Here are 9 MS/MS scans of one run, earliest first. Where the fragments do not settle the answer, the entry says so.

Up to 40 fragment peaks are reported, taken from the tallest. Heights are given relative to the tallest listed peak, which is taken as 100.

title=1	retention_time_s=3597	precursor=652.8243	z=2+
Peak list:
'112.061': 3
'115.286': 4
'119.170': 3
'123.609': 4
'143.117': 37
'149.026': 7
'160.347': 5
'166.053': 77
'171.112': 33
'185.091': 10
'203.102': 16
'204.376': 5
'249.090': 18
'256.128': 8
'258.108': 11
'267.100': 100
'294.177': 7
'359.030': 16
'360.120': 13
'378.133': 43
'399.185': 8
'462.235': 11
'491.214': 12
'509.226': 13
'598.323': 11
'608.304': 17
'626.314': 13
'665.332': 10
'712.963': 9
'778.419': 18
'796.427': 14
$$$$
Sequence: AVAGEGPTLIETM[Oxidation] [0.90]
Annotation: [(166.053, "y1"), (267.100, "y2"), (509.226, "y4"), (171.112, "b2"), (203.102, "y2-CH4SO"), (249.090, "y2-H2O"), (378.133, "y3-H2O"), (491.214, "y4-H2O"), (143.117, "a2"), (256.128, "internal GPT"), (258.108, "internal AGE")]

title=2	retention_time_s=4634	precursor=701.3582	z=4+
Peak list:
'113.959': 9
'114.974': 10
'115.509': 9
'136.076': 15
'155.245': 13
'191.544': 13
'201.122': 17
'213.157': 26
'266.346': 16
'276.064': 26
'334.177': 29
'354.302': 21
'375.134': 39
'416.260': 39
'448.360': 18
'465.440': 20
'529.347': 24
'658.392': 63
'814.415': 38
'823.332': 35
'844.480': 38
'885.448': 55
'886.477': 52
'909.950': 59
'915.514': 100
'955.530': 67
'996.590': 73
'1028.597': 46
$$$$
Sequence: IFTHDSIAVGEDGPTHEPIEQLAGLR [0.60]; else anything else [0.40]
Annotation: [(416.260, "y4"), (529.347, "y5"), (996.590, "y9"), (909.950, "y17 2+"), (814.415, "b7"), (885.448, "b8")]

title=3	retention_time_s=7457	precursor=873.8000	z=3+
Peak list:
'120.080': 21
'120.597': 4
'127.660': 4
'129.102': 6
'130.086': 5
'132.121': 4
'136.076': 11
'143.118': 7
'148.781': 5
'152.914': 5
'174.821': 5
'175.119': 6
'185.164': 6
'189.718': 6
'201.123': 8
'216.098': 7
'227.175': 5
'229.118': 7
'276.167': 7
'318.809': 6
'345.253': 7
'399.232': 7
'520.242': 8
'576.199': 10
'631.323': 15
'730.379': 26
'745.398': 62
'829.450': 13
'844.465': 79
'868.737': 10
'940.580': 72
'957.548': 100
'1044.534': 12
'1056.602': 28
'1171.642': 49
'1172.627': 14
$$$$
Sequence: AM[Oxidation]IK[Acetyl]EVVSQFGSLDVLVNNAGITR [0.35]; else [Acetyl]-AM[Oxidation]IKEVVSQFGSLDVLVNNAGITR [0.05]; else anything else [0.60]
The site of the modification is ambiguous.
Annotation (first sequence): [(175.119, "y1"), (276.167, "y2"), (745.398, "y7"), (844.465, "y8"), (957.548, "y9"), (1056.602, "y10"), (1171.642, "y11"), (631.323, "b5"), (730.379, "b6"), (829.450, "b7"), (1044.534, "b9"), (1172.627, "b22 2+"), (201.123, "internal SL"), (216.098, "internal SQ"), (229.118, "internal EV"), (120.080, "F immonium"), (143.118, "K(ac) immonium")]

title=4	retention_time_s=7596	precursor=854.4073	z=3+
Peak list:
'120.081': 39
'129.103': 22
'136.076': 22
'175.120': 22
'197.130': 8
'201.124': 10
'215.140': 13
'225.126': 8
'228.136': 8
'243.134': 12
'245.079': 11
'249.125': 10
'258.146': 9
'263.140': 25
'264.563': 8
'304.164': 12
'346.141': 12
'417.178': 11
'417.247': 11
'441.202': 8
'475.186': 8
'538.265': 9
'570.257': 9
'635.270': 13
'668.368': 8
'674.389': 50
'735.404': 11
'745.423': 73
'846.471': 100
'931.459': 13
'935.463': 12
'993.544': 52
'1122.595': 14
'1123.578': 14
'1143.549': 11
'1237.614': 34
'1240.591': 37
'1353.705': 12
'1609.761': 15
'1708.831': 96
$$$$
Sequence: ELESFAQFGSDLDEFTASK[Acetyl]LER [0.90]
Annotation: [(175.120, "y1"), (304.164, "y2"), (417.247, "y3"), (674.389, "y5"), (745.423, "y6"), (846.471, "y7"), (993.544, "y8"), (1122.595, "y9"), (1237.614, "y10"), (1609.761, "y14"), (243.134, "b2"), (225.126, "b2-H2O"), (441.202, "b4-H2O"), (215.140, "a2"), (245.079, "internal DE"), (249.125, "internal FT"), (258.146, "internal SK[Acetyl]"), (120.081, "F immonium")]

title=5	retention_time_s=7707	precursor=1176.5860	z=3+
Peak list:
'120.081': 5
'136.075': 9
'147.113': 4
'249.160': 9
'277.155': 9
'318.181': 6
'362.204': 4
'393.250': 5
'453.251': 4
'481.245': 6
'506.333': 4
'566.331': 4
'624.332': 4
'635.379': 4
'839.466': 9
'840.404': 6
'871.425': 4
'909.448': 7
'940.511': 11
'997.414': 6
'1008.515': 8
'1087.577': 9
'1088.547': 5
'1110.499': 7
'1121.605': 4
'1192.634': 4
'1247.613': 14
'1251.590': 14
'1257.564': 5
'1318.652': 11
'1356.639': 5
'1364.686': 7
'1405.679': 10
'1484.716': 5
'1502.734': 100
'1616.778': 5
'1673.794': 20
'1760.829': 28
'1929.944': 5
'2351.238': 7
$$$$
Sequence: VPPIMAGDQVLANGVIDSDGNVIYTFTDYVNTK picked at isotope +1 [0.80]; else VPPIMAGDQVLAN[Deamidated]GVIDSDGNVIYTFTDYVNTK [0.10]; else anything else [0.10]
A deamidated peptide is hard to tell from a heavier isotope of the unmodified one.
Annotation (first sequence): [(147.113, "y1"), (362.204, "y3"), (624.332, "y5"), (840.404, "y7"), (1088.547, "y9"), (1251.590, "y10"), (1364.686, "y11"), (909.448, "b9"), (1008.515, "b10"), (1121.605, "b11"), (1192.634, "b12"), (1616.778, "y14-H2O"), (120.081, "F immonium"), (136.075, "Y immonium")]

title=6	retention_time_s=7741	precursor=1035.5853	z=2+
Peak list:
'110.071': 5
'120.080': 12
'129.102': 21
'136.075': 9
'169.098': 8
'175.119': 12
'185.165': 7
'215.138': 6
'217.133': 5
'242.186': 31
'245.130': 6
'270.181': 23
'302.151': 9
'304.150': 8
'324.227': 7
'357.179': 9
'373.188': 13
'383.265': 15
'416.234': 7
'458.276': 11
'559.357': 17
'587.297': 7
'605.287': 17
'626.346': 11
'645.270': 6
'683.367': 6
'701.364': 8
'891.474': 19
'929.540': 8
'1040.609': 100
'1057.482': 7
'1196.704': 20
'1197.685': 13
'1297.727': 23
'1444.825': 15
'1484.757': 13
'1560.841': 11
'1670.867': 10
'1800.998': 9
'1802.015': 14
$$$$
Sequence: [Carbamidomethyl]-VILQDFTGVPAVVDLASLR [0.35]; else anything else [0.65]
Annotation: [(175.119, "y1"), (559.357, "y5"), (1040.609, "y10"), (1196.704, "y12"), (1444.825, "y14"), (1800.998, "y17"), (270.181, "b2"), (383.265, "b3"), (626.346, "b5"), (1297.727, "b12"), (1670.867, "y16-NH3"), (129.102, "a1"), (242.186, "a2"), (169.098, "internal PA"), (357.179, "internal LQD"), (120.080, "F immonium"), (1802.015, "y17 13C")]

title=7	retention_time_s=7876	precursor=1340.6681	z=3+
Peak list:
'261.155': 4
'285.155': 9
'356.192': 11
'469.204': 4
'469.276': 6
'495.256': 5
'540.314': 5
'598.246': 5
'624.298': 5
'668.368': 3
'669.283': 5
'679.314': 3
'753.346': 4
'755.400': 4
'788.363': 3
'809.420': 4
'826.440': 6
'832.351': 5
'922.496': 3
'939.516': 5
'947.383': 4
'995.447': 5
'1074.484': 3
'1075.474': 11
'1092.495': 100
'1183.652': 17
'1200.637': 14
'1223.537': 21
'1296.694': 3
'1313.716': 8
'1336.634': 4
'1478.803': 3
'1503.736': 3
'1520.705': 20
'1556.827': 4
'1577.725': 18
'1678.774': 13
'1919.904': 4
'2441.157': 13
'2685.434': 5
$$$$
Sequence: NK[Acetyl]ALAQSAINFIGMGVSGGEIGALTGPSLMPGGQEEAYNK [0.90]
Annotation: [(261.155, "y2"), (495.256, "y4"), (624.298, "y5"), (753.346, "y6"), (995.447, "y9"), (1092.495, "y10"), (1223.537, "y11"), (1520.705, "y14"), (1577.725, "y15"), (1678.774, "y16"), (1919.904, "y19"), (285.155, "b2"), (356.192, "b3"), (469.276, "b4"), (540.314, "b5"), (668.368, "b6"), (755.400, "b7"), (826.440, "b8"), (939.516, "b9"), (1200.637, "b11"), (1313.716, "b12"), (1074.484, "y10-H2O"), (1075.474, "y10-NH3"), (809.420, "b8-NH3"), (922.496, "b9-NH3"), (1296.694, "b12-NH3"), (469.204, "internal PGGQE"), (598.246, "internal PGGQEE")]

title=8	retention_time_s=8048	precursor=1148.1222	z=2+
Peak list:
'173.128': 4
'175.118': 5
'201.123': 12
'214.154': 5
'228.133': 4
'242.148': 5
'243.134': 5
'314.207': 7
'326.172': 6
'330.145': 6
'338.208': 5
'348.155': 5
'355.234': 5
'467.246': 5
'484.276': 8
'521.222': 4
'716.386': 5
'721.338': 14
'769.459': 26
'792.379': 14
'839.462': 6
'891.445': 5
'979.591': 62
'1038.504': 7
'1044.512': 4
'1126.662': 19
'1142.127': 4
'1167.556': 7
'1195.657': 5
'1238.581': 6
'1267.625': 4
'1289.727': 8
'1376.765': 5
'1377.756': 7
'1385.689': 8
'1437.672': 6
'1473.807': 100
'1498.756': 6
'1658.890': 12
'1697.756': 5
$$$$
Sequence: TVLIQELINNIAQEHGGISVF [0.85]; else anything else [0.15]
Annotation: [(716.386, "y7"), (1044.512, "y10"), (1385.689, "y13"), (1498.756, "y14"), (201.123, "b2"), (314.207, "b3"), (173.128, "a2")]

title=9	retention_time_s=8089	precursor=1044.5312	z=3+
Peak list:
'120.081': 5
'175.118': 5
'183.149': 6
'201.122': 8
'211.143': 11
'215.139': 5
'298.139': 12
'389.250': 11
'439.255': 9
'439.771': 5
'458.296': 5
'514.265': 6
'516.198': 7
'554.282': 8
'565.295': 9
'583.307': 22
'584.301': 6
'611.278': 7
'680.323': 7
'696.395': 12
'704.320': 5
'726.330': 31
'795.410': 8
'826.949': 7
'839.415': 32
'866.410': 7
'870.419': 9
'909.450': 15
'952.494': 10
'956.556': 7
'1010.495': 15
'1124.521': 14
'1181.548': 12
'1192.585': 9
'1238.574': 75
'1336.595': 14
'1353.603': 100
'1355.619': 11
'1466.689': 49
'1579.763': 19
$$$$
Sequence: ATIDSLLPLLDDGDILIDGGNTNYQDTIR [0.90]
Annotation: [(175.118, "y1"), (389.250, "y3"), (795.410, "y6"), (909.450, "y7"), (1010.495, "y8"), (1124.521, "y9"), (1181.548, "y10"), (1238.574, "y11"), (1353.603, "y12"), (1466.689, "y13"), (1579.763, "y14"), (611.278, "y11-NH3 2+"), (1336.595, "y12-NH3"), (583.307, "b6-H2O"), (696.395, "b7-H2O"), (183.149, "internal LP-CO"), (201.122, "internal SL"), (211.143, "internal LP"), (215.139, "internal TI"), (439.255, "internal PLLD"), (554.282, "internal PLLDD")]

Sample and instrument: Species sampled: Staphylococcus aureus. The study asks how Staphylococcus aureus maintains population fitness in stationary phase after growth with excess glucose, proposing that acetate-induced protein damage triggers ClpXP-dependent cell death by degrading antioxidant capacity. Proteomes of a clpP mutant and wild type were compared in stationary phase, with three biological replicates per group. Proteolytic enzyme: trypsin. Measurements were performed with Orbitrap Fusion Lumos as the instrument.